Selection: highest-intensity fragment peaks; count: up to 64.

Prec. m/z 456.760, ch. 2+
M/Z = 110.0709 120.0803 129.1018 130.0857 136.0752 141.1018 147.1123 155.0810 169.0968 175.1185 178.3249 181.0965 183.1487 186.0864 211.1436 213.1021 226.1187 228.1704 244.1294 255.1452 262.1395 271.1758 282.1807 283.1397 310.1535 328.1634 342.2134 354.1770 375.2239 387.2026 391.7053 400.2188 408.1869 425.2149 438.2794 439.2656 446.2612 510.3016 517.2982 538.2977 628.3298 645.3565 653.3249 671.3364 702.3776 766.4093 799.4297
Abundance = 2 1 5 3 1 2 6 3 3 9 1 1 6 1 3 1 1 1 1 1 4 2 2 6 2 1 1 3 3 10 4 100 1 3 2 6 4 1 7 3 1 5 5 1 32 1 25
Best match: LPGQAALDK (confidence 99%)
Chemical formula: C40H69N11O13
Calculated monoisotopic mass: 911.5076 Da
Explained intensity: 80%
Identified fragments:
129.10  y1-H2O
130.09  y1-NH3
147.11  y1
155.08  internal PG
183.15  a2
186.09  internal GQ
211.14  b2
244.13  y2-H2O
262.14  y2
283.14  internal PGQ
328.16  internal GQAA
354.18  internal PGQA
375.22  y3
391.71  y8-NH3^2
400.22  y8^2
425.21  internal PGQAA
446.26  y4
510.30  a6
517.30  y5
538.30  b6
628.33  y6-NH3
645.36  y6
702.38  y7
766.41  b8
799.43  y8

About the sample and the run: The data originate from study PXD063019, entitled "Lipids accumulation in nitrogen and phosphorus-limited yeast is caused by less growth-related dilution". Organisms in this study: Yarrowia lipolytica and Rhodotorula toruloides. Experimental condition: strain: IFO0880; material: cells; method: label-free data-dependent acquisition, Orbitrap Fusion Lumos. The protease here was trypsin. Fragmentation was carried out by HCD.